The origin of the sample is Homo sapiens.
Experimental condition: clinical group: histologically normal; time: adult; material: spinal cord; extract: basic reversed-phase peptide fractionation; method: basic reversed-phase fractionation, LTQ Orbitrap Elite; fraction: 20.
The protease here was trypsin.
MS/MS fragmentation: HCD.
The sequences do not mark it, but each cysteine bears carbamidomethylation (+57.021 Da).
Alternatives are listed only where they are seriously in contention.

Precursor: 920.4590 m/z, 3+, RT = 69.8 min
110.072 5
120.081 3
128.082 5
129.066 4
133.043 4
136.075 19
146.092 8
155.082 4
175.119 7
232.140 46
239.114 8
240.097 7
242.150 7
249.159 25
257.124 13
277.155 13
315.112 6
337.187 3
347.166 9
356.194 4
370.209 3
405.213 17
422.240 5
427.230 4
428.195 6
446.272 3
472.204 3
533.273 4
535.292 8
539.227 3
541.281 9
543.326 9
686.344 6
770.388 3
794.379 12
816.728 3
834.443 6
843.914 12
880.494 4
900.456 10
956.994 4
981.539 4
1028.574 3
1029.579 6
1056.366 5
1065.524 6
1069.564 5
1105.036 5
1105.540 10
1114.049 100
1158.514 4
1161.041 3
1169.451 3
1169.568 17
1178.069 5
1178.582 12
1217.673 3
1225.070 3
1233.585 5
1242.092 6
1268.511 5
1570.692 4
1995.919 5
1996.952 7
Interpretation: YLQQPGCLLVGTNMDNRLPLEN[+0.9840]GR, 0.99
Modifications: deamidation on N22 | Molecular formula: C117H191N35O38S2 | Matched intensity: 71% | Bond coverage: 13 of 23 | Protein match: Glycerol-3-phosphate phosphatase (PGP, A6NDG6) | Residues: 187-210 | Taxon: Homo sapiens | Measured neutral mass: 2758.355 Da
Assignments:
- 1114.049: y20 2+
- 232.140: y2
- 249.159: a2
- 136.075: imm Y
- 405.213: b3
- 1169.568: y21-NH3 2+
- 277.155: b2
- 257.124: internal-QQ
- 843.914: y15 2+
- 794.379: y14 2+
- 1105.540: y20-NH3 2+
- 900.456: y16 2+
- 347.166: y3
- 541.281: internal-PGCLL
- 535.292: y9 2+
- 242.150: internal-LQ
- 175.119: y1
- 315.112: internal-PGC
- 1065.524: y19 2+
- 428.195: internal-PGCL
- 686.344: y6
- 1178.069: y21 2+
- 1069.564: y9
- 1105.036: y20-H2O 2+
- 1233.585: y22-NH3 2+
- 133.043: imm C(cam)
- 533.273: b4
- 155.082: internal-PG
- 956.994: y17 2+
- 370.209: internal-LQQ